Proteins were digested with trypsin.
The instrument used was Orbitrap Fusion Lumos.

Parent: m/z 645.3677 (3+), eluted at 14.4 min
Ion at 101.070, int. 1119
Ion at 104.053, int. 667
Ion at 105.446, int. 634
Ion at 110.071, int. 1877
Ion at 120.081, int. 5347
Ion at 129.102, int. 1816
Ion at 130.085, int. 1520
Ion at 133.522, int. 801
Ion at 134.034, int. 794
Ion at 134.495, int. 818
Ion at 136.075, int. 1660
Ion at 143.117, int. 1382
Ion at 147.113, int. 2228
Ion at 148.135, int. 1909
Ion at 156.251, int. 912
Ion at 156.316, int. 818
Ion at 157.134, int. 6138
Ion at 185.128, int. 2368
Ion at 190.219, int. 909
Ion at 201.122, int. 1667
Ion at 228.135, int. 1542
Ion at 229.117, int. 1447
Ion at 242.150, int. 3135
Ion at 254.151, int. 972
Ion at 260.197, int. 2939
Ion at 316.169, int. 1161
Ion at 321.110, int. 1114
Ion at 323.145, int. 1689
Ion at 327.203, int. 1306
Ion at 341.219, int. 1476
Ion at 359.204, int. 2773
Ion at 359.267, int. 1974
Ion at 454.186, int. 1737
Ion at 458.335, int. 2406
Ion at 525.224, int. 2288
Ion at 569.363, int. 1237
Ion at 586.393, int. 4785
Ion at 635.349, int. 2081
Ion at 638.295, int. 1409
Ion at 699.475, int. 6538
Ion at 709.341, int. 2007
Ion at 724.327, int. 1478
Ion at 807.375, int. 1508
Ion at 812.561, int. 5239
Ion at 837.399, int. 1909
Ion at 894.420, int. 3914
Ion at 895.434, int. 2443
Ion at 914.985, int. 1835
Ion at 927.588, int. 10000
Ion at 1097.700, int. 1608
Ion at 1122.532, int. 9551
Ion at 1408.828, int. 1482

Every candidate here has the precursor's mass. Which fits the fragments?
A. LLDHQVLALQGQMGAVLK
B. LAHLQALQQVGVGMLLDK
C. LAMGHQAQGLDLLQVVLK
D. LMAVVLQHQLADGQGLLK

Answer: C
Matching the b and y ions to the spectrum gives 3 for A, 2 for B, 15 for C and 3 for D.

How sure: 0.99
Peaks accounted for:
* 927.59 = y8
* 1122.53 = b11
* 699.48 = y6
* 157.13 = a2
* 812.56 = y7
* 586.39 = y5
* 894.42 = b9
* 242.15 = int. LQ
* 260.20 = y2
* 458.34 = y4
* 185.13 = b2
* 147.11 = y1
* 709.34 = b7
* 359.27 = y3
* 837.40 = b8
* 110.07 = imm(H)
* 129.10 = y1-18
* 454.19 = int. MGHQ
* 323.15 = int. GHQ
* 201.12 = int. LD-28
* 1097.70 = y10
* 228.14 = int. QV
* 130.09 = y1-17
* 341.22 = int. LQV
* 229.12 = int. LD
* 327.20 = int. QVV
* 569.36 = y5-17
* 316.17 = b3
* 101.07 = imm(Q)
* 104.05 = imm(M)